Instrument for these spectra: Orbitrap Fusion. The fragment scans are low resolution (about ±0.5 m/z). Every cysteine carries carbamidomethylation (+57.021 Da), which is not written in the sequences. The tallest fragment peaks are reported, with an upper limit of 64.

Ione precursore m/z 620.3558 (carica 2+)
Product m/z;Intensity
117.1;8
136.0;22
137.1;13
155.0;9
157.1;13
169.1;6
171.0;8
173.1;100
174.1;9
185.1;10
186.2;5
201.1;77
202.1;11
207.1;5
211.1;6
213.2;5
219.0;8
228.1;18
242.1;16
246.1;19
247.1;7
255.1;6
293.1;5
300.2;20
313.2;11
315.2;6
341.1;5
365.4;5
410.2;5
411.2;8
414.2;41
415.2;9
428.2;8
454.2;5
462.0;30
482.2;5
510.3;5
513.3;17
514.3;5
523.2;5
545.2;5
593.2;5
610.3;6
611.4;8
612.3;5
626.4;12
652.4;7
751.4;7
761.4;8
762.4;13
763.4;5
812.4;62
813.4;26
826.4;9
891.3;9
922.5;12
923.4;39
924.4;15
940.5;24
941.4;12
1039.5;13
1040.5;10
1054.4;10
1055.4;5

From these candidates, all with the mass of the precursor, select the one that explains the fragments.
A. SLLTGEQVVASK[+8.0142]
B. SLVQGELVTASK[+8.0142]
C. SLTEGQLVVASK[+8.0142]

Option: B; peptide: SLVQGELVTASK[+8.0142].

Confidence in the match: 99%
Fragment assignments:
173.1: a2
201.1: b2
812.4: y8
414.2: y4
462.0: y9-H2O 2+
813.4: y8 isotope
940.5: y9
300.2: b3
513.3: y5
242.1: y2
1039.5: y10
941.4: y9 isotope
922.5: y9-H2O
626.4: y6
313.2: y3
1040.5: y10 isotope
155.0: y1
826.4: b8
415.2: y4 isotope
411.2: b4-NH3
611.4: parent-H2O 2+
428.2: b4
410.2: b4-H2O
514.3: y5 isotope